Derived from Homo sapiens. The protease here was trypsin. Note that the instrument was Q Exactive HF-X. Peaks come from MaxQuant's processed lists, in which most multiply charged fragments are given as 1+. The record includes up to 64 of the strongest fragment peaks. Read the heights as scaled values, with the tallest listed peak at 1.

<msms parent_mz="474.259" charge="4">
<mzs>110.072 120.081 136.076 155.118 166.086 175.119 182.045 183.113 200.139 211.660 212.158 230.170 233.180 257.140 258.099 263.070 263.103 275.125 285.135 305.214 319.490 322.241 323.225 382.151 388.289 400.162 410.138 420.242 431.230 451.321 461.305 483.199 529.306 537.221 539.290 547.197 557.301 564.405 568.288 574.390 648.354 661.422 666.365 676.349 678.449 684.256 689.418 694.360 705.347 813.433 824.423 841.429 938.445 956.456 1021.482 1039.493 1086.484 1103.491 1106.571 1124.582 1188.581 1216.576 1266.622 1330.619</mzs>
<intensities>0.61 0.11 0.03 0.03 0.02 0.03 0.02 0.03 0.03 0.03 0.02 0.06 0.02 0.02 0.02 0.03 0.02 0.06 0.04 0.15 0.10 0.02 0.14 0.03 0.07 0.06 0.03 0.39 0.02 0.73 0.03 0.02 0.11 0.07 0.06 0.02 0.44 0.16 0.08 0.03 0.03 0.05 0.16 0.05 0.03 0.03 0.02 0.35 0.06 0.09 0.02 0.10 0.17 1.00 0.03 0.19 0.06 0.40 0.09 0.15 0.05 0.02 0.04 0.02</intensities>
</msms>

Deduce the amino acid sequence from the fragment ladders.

Precursor record: m/z 474.259 | charge 4+ | neutral mass 1893.007 Da.

Stepping through the y ions from the C-terminus, beginning from water plus a proton (19.018):
y1 451.321: +432.303 = K(+304.21)
y2 564.405: +113.084 = L/I
y3 678.449: +114.044 = N
Going from the last y ion to the whole peptide (MH+): 1215.57 = a gap that this step does not resolve

b-ion series, N-terminus onward, starting at 1.007 (a proton):
b1 420.242: +419.235 = D with the terminal +304.21
b2 557.301: +137.059 = H
b3 694.360: +137.059 = H
b4 841.429: +147.069 = F
b5 956.456: +115.027 = D
b6 1103.491: +147.035 = M(+15.99)
b7 1216.576: +113.085 = L/I
b8 1330.619: +114.043 = N
Delta mass, final b ion to full peptide (MH+ minus water): 545.38 = a gap that may be K(+304.21) + L/I (this step gives no order)

The match is the peptide (tmtpro)-DHHFDM(ox)INIK(tmtpro). Its calculated mass is 1893.006 Da. The ladders do not distinguish L from I.

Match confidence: confident
Fragment ions:
110.072 → imm(H)
120.081 → imm(F)
257.140 → int. HF-28
263.070 → int. DM(ox)
263.103 → int. FD
275.125 → int. HH
285.135 → int. HF
305.214 → intact tag
319.490 → b5^3
400.162 → int. HFD
410.138 → int. FDM(ox)
420.242 → b1
451.321 → y1
529.306 → a2
537.221 → int. HHFD
539.290 → b2-18
547.197 → int. HFDM(ox)
557.301 → b2
564.405 → y2
661.422 → y3-17
666.365 → a3
676.349 → b3-18
678.449 → y3
694.360 → b3
813.433 → a4
841.429 → b4
938.445 → b5-18
956.456 → b5
1039.493 → b6-64
1103.491 → b6
1188.581 → a7
1216.576 → b7
1266.622 → b8-64
1330.619 → b8